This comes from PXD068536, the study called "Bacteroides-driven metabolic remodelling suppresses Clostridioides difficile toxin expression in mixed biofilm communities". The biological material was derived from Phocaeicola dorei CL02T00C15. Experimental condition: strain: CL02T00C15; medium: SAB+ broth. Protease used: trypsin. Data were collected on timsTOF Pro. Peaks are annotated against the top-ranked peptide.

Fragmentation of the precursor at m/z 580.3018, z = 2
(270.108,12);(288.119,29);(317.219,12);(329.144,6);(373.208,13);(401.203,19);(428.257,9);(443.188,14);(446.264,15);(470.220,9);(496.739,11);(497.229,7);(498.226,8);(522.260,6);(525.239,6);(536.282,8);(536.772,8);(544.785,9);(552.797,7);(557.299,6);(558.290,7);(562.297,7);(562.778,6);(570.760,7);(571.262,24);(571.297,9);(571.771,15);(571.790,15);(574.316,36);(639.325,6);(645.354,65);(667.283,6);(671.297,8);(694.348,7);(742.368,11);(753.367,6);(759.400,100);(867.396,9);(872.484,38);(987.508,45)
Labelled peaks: 317.219 -> y3 +LGK | 446.264 -> y4 +E | 574.316 -> y5 +Q | 645.354 -> y6 +A | 759.400 -> y7 +N | 872.484 -> y8 +L | 987.508 -> y9 +D | 544.785 -> y10^2 +T | 288.119 -> b3 +ATD | 401.203 -> b4 +L | 428.257 -> y4-H2O | 557.299 -> y5-NH3 | 742.368 -> y7-NH3 | 270.108 -> b3-H2O | 497.229 -> b5-H2O | 498.226 -> b5-NH3 | 373.208 -> a4 | 571.297 -> precursor-H2O^2 | 571.790 -> precursor-NH3^2 | 329.144 -> AQE internal | 443.188 -> NAQE internal
Proposed peptides:
  ATDLNAQELGK | 0.99
Modified residues: none | Molecular formula: C48H82N14O19 | Calculated mass: 1158.5881 Da | Error: +0.8 ppm | Bond coverage: 8 of 10 | Protein: Beta-D-galactosidase (CE91St7_37280, A0A076IMG5) | Protein positions: 28-38 | Measured neutral mass: 1158.589 Da | Order not fixed by the main ion series: L9-K11